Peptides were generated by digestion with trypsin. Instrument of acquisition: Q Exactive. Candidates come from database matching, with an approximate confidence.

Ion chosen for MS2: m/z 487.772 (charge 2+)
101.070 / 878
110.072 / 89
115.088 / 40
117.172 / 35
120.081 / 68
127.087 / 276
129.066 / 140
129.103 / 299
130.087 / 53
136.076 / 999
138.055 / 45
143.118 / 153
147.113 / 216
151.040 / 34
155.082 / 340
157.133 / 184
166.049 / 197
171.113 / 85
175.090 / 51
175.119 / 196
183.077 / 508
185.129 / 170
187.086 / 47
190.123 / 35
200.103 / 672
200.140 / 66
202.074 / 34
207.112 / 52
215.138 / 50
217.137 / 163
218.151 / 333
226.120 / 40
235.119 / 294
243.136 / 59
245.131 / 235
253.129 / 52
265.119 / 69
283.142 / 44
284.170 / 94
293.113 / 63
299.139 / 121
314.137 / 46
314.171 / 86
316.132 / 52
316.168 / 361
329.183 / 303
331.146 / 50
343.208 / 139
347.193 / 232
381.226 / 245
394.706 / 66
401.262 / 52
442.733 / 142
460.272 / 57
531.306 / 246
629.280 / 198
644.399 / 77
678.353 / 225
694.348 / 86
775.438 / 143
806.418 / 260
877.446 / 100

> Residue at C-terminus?
Lysine, written K.

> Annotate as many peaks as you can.
  101.070 imm. Q
  129.103 y1-H2O
  130.087 y1-NH3
  147.113 y1
  183.077 b2-NH3
  200.103 b2
  200.140 y2-H2O
  218.151 y2
  314.171 int(AIE)
  316.168 int(MLA)
  329.183 y3-H2O
  331.146 b3
  347.193 y3
  644.399 y6
  775.438 y7

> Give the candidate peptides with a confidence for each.
AQMLAIEAK
Est. probability: 99%

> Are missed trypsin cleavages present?
No site was missed.

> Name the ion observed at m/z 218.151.
m/z 218.151: y2, the last 2 residues (AK), charge 1+.

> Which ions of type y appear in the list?
y1, y2, y3, y6 and y7.

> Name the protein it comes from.
Methyl-accepting chemotaxis protein (HMPREF9195_00325, A0AA87NN47, Treponema medium), residues 125 to 133.